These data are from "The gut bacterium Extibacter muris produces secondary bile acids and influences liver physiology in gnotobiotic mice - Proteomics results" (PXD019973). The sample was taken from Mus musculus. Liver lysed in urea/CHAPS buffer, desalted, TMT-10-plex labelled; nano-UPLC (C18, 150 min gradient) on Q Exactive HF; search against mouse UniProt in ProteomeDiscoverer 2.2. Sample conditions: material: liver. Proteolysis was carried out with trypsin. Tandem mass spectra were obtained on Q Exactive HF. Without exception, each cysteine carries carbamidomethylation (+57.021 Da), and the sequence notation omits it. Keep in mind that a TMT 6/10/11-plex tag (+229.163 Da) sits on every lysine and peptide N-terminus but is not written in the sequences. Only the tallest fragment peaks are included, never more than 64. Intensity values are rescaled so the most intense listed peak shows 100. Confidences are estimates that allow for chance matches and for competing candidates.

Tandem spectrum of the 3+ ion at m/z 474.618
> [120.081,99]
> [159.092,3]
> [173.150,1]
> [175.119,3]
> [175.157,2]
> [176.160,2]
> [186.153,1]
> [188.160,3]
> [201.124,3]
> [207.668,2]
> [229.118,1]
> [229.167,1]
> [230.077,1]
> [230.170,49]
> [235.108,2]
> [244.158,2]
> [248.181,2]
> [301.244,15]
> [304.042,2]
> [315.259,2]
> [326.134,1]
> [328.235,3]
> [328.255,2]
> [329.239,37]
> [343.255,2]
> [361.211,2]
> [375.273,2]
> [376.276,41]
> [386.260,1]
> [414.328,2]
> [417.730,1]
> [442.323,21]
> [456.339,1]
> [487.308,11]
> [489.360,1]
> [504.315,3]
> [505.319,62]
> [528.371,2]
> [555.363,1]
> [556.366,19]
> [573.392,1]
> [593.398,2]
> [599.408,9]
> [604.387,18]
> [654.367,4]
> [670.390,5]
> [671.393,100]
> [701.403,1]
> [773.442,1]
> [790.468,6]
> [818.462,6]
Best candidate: VINDFVEK 0.99
Modifications: only the fixed ones | Formula: C60[13C]8H110N12[15N]2O18 | Calculated monoisotopic mass: 1420.8332 Da | Cleavages seen: 7 of 7 | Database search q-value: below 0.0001 | Order not shown by the fragments: none
Marked peaks:
> [120.081,99] [imm(F)]
> [159.092,3] [?]
> [173.150,1] [?]
> [175.119,3] [?]
> [175.157,2] [?]
> [176.160,2] [?]
> [186.153,1] [?]
> [188.160,3] [?]
> [201.124,3] [int. VE-28]
> [207.668,2] [?]
> [229.118,1] [int. VE]
> [229.167,1] [?]
> [230.077,1] [int. ND]
> [230.170,49] [whole tag]
> [235.108,2] [?]
> [244.158,2] [y2-18^2]
> [248.181,2] [?]
> [301.244,15] [a1]
> [304.042,2] [?]
> [315.259,2] [?]
> [326.134,1] [?]
> [328.235,3] [?]
> [328.255,2] [?]
> [329.239,37] [b1]
> [343.255,2] [?]
> [361.211,2] [?]
> [375.273,2] [?]
> [376.276,41] [y1]
> [386.260,1] [?]
> [414.328,2] [a2]
> [417.730,1] [?]
> [442.323,21] [b2]
> [456.339,1] [?]
> [487.308,11] [y2-18]
> [489.360,1] [?]
> [504.315,3] [?]
> [505.319,62] [y2]
> [528.371,2] [a3]
> [555.363,1] [?]
> [556.366,19] [b3]
> [573.392,1] [?]
> [593.398,2] [?]
> [599.408,9] [?]
> [604.387,18] [y3]
> [654.367,4] [b4-17]
> [670.390,5] [?]
> [671.393,100] [b4]
> [701.403,1] [?]
> [773.442,1] [?]
> [790.468,6] [a5]
> [818.462,6] [b5]